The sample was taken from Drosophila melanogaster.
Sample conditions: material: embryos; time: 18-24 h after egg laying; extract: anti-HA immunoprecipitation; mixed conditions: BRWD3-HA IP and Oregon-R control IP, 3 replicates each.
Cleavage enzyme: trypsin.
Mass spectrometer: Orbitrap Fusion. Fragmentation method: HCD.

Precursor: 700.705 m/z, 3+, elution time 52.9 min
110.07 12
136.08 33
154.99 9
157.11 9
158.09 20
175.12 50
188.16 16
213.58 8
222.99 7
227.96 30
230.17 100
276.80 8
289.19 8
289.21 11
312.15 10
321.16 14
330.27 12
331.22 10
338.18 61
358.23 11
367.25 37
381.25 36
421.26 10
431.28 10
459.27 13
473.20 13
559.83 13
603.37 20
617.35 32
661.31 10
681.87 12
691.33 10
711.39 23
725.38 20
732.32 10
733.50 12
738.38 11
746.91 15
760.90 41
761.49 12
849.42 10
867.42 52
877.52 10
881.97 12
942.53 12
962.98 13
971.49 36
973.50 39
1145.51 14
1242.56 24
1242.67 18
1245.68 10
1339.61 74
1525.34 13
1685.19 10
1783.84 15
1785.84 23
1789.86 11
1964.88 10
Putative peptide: (tmt)-SSK(tmt)PPYDESALEYR
Probability: 99%
Other candidates: none
Monoisotopic mass: 2099.0941 Da | Intensity explained: 58% | Bonds covered: 10 of 13 | Taxon: Drosophila melanogaster | Observed mass: 2099.093 Da | Residues the ladder does not order: S1-K3, L11-E12
What each peak is: 136.08 is immonium Y, 157.11 is y1-18, 158.09 is y1-17, 175.12 is y1, 230.17 is intact tag, 289.21 is a1, 321.16 is y2-17, 338.18 is y2, 381.25 is b3(2+), 421.26 is b4-17(2+), 473.20 is internal PPYD, 559.83 is b6(2+), 617.35 is b7(2+), 661.31 is y11-18(2+), 681.87 is b8(2+), 725.38 is b9(2+), 733.50 is a3, 738.38 is y6, 760.90 is b10(2+), 761.49 is b3, 867.42 is y7, 881.97 is b12(2+), 1145.51 is y9, 1242.56 is y10, 1339.61 is y11